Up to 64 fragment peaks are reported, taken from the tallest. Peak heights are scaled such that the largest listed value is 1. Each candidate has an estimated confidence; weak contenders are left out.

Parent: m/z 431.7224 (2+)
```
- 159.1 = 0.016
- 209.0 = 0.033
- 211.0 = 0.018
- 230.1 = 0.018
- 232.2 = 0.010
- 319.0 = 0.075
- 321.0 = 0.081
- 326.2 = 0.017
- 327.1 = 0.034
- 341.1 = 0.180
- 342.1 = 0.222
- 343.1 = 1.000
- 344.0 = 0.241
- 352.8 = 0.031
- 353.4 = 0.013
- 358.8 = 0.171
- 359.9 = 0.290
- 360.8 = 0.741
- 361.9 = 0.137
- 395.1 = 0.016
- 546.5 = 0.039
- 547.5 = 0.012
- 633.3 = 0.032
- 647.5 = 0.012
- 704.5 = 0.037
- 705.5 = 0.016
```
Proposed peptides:
- SGSSSPRGK	0.55
Neutral mass: 861.430 Da
Ions assigned:
```
- 159.1 = 0.016 [?]
- 209.0 = 0.033 [?]
- 211.0 = 0.018 [?]
- 230.1 = 0.018 [?]
- 232.2 = 0.010 [?]
- 319.0 = 0.075 [b4]
- 321.0 = 0.081 [?]
- 326.2 = 0.017 [?]
- 327.1 = 0.034 [?]
- 341.1 = 0.180 [?]
- 342.1 = 0.222 [y3-H2O]
- 343.1 = 1.000 [y3-NH3]
- 344.0 = 0.241 [?]
- 352.8 = 0.031 [?]
- 353.4 = 0.013 [?]
- 358.8 = 0.171 [b8²⁺]
- 359.9 = 0.290 [y7²⁺]
- 360.8 = 0.741 [?]
- 361.9 = 0.137 [?]
- 395.1 = 0.016 [?]
- 546.5 = 0.039 [?]
- 547.5 = 0.012 [?]
- 633.3 = 0.032 [?]
- 647.5 = 0.012 [?]
- 704.5 = 0.037 [?]
- 705.5 = 0.016 [?]
```

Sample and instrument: The biological material was derived from Mus musculus. Conditions of this sample: strain: NIH 3T3; material: fibroblast cell lysate; extract: streptavidin pull-down of biotinylated proteins, SDS-PAGE gel slices. Digestion: trypsin. MS2 resolution: low (0.5 m/z tolerance).